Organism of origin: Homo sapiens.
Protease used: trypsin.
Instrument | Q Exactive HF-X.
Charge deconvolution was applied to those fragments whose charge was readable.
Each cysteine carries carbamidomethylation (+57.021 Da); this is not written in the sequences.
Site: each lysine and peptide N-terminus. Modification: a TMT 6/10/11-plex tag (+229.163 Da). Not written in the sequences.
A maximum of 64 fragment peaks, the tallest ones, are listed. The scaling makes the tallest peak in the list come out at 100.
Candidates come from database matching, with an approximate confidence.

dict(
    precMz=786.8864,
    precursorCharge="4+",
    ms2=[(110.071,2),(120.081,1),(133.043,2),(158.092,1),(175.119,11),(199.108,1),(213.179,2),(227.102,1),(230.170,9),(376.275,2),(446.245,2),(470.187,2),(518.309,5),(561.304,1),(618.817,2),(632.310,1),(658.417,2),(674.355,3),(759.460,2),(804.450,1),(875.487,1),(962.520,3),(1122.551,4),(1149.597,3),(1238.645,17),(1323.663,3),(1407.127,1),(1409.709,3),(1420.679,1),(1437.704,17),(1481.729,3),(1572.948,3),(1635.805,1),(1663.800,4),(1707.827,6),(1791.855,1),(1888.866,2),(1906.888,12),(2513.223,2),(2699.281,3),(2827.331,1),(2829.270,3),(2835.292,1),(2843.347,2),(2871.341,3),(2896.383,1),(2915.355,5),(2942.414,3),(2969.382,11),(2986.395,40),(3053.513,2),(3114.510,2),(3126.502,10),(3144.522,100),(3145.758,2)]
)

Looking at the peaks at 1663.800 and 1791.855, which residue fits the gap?
The spacing comes out at 128.055. That corresponds to glutamine (Q), residue mass 128.059.

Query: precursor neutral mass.
The neutral mass is 3143.516 Da, from (m/z − 1.00728) × 4.

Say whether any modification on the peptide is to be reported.
Negative.

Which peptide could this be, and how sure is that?
SEGECKSSNPEQDVCSAFRPFVR
Estimated confidence: secure

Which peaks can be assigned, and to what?
120.081 (Imm-F), 133.043 (Imm-C(cam)), 158.092 (y1-NH3), 175.119 (y1), 230.170 (cleaved tag), 446.245 (b2), 470.187 (internal PEQD), 518.309 (y4), 618.817 (b7++), 632.310 (b4), 804.450 (y6-NH3), 875.487 (y7-NH3), 962.520 (y8-NH3), 1122.551 (y9-NH3), 1149.597 (b6), 1238.645 (y10), 1323.663 (b8), 1409.709 (a9), 1420.679 (b9-NH3), 1437.704 (b9), 1481.729 (y12), 1635.805 (a11), 1663.800 (b11), 1707.827 (y14), 1791.855 (b12), 1888.866 (b13-H2O), 1906.888 (b13), 2513.223 (y19), 2699.281 (y21), 2843.347 (a21), 2871.341 (b21), 3144.522 (precursor)

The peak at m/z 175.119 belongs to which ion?
m/z 175.119 is y1: the last residue (R), charge 1+.

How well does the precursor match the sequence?
Compared with the calculated m/z (786.8865), the error amounts to -0.2 ppm.

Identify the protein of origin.
Serine protease inhibitor Kazal-type 5 (SPINK5, Q9NQ38), residues 147 to 169.

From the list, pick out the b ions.
b2, b4, b6, b7, b8, b9, b11, b12, b13 and b21.